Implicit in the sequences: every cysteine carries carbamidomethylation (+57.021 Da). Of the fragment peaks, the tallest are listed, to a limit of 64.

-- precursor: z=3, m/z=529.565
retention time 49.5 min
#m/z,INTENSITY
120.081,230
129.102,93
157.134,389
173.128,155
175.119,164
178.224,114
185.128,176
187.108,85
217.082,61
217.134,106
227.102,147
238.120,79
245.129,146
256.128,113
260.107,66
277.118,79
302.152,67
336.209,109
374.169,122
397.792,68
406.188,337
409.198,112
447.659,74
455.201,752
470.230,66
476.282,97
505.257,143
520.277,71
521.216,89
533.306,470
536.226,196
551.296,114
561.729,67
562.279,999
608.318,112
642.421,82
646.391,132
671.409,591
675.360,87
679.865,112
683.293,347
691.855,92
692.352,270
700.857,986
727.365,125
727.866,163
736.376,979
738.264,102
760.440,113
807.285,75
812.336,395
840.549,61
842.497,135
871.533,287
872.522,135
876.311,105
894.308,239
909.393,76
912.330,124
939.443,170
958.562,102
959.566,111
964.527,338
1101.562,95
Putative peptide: MPYECGSSLGVCAR (99%)
Mods: only the fixed ones
Calculated monoisotopic mass: 1585.6687 Da
Explained intensity: 18%
Bonds covered: 7 of 13
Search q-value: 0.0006
Fragment matches:
mz,ion
175.119,y1+
406.188,y3+
505.257,y4+
521.216,b4+
562.279,y5+
675.360,y6+
738.264,b6+
807.285,b7-H2O+
894.308,b8-H2O+
912.330,b8+
Likely co-fragmented peptide: LAGQNHGFNLGTTVR, 3+, precursor 528.95. Ions: b2+ 185.128, y4+ 476.282, y5+ 533.306, y6+ 646.391, b9+ 939.443, y9+ 964.527

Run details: The proteins underwent trypsin digestion. Instrument: Orbitrap Fusion Lumos; fragmentation: HCD.